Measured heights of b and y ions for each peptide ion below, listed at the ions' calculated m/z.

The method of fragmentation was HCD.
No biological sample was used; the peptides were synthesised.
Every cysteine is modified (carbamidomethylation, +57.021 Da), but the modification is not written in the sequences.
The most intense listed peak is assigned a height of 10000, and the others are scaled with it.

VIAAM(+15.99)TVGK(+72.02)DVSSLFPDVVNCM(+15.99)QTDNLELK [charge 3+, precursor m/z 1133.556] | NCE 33
mz = 147.11 I = 1598 id = y(1)
mz = 213.16 I = 823 id = b(2)
mz = 260.20 I = 1080 id = y(2)
mz = 284.20 I = 484 id = b(3)
mz = 355.23 I = 650 id = b(4)
mz = 502.27 I = 1124 id = b(5)
mz = 537.78 I = 1098 id = b(10)++
mz = 587.31 I = 557 id = b(11)++
mz = 603.32 I = 794 id = b(6)
mz = 616.37 I = 978 id = y(5)
mz = 702.39 I = 911 id = b(7)
mz = 731.39 I = 800 id = y(6)
mz = 847.89 I = 1202 id = y(14)++
mz = 959.52 I = 619 id = b(9)
mz = 960.50 I = 639 id = y(8)
mz = 969.95 I = 1064 id = y(16)++
mz = 1074.55 I = 1406 id = b(10)
mz = 1113.52 I = 679 id = y(19)++
mz = 1163.06 I = 10000 id = y(20)++
mz = 1220.08 I = 2081 id = b(22)++
mz = 1284.11 I = 1183 id = b(23)++
mz = 1558.24 I = 1720 id = y(27)++
mz = 1579.75 I = 2952 id = y(13)

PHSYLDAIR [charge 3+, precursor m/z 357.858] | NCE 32
mz = 144.61 I = 91 id = y(2)++
mz = 175.12 I = 5269 id = y(1)
mz = 180.12 I = 189 id = y(3)++
mz = 235.12 I = 4736 id = b(2)
mz = 237.64 I = 41 id = y(4)++
mz = 288.20 I = 3643 id = y(2)
mz = 299.65 I = 113 id = b(5)++
mz = 322.15 I = 1398 id = b(3)
mz = 359.24 I = 5161 id = y(3)
mz = 449.23 I = 120 id = b(8)++
mz = 474.27 I = 10000 id = y(4)
mz = 485.21 I = 3943 id = b(4)
mz = 587.35 I = 575 id = y(5)
mz = 598.30 I = 812 id = b(5)
mz = 713.33 I = 396 id = b(6)
mz = 784.36 I = 16 id = b(7)
mz = 837.45 I = 12 id = y(7)

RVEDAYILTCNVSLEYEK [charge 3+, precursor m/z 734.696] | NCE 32
mz = 147.11 I = 10000 id = y(1)
mz = 220.11 I = 61 id = y(3)++
mz = 276.16 I = 1377 id = y(2)
mz = 341.18 I = 620 id = y(5)++
mz = 439.22 I = 2499 id = y(3)
mz = 480.76 I = 348 id = b(8)++
mz = 500.25 I = 602 id = b(4)
mz = 531.28 I = 905 id = b(9)++
mz = 568.26 I = 862 id = y(4)
mz = 571.28 I = 2034 id = b(5)
mz = 681.35 I = 743 id = y(5)
mz = 717.86 I = 346 id = b(12)++
mz = 768.38 I = 3945 id = y(6)
mz = 847.43 I = 6206 id = b(7)
mz = 867.45 I = 1416 id = y(7)
mz = 960.51 I = 1736 id = b(8)
mz = 981.49 I = 925 id = y(8)
mz = 1061.56 I = 901 id = b(9)
mz = 1141.52 I = 1696 id = y(9)
mz = 1242.57 I = 1238 id = y(10)
mz = 1335.64 I = 418 id = b(11)
mz = 1355.65 I = 278 id = y(11)
mz = 1468.74 I = 64 id = y(12)
mz = 1521.74 I = 158 id = b(13)
mz = 1634.82 I = 277 id = b(14)

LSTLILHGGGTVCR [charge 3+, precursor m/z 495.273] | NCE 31
mz = 175.12 I = 1232 id = y(1)
mz = 201.12 I = 3486 id = b(2)
mz = 217.61 I = 94 id = y(3)++
mz = 268.14 I = 75 id = y(4)++
mz = 302.17 I = 2006 id = b(3)
mz = 335.15 I = 371 id = y(2)
mz = 353.67 I = 130 id = y(7)++
mz = 415.26 I = 1313 id = b(4)
mz = 418.26 I = 86 id = b(8)++
mz = 422.20 I = 10000 id = y(8)++
mz = 434.22 I = 179 id = y(3)
mz = 478.74 I = 4409 id = y(9)++
mz = 528.34 I = 365 id = b(5)
mz = 535.28 I = 3726 id = y(10)++
mz = 591.82 I = 3044 id = y(11)++
mz = 641.42 I = 18 id = b(6)
mz = 642.35 I = 3782 id = y(12)++
mz = 649.31 I = 1713 id = y(6)
mz = 685.86 I = 4109 id = y(13)++
mz = 706.33 I = 9712 id = y(7)
mz = 843.39 I = 6289 id = y(8)
mz = 949.55 I = 46 id = b(10)
mz = 956.47 I = 3225 id = y(9)
mz = 1069.56 I = 800 id = y(10)
mz = 1182.64 I = 127 id = y(11)

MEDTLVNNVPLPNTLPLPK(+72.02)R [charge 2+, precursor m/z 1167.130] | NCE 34
mz = 175.12 I = 822 id = y(1)
mz = 261.09 I = 482 id = b(2)
mz = 375.24 I = 104 id = y(2)
mz = 376.12 I = 563 id = b(3)
mz = 472.29 I = 1220 id = y(3)
mz = 477.16 I = 626 id = b(4)
mz = 590.25 I = 606 id = b(5)
mz = 682.42 I = 2217 id = y(5)
mz = 689.32 I = 287 id = b(6)
mz = 795.51 I = 231 id = y(6)
mz = 896.56 I = 283 id = y(7)
mz = 917.40 I = 252 id = b(8)
mz = 1016.47 I = 436 id = b(9)
mz = 1107.65 I = 2273 id = y(9)
mz = 1220.74 I = 209 id = y(10)
mz = 1317.79 I = 10000 id = y(11)
mz = 1416.86 I = 786 id = y(12)
mz = 1530.90 I = 732 id = y(13)
mz = 1644.94 I = 1270 id = y(14)
mz = 1744.01 I = 438 id = y(15)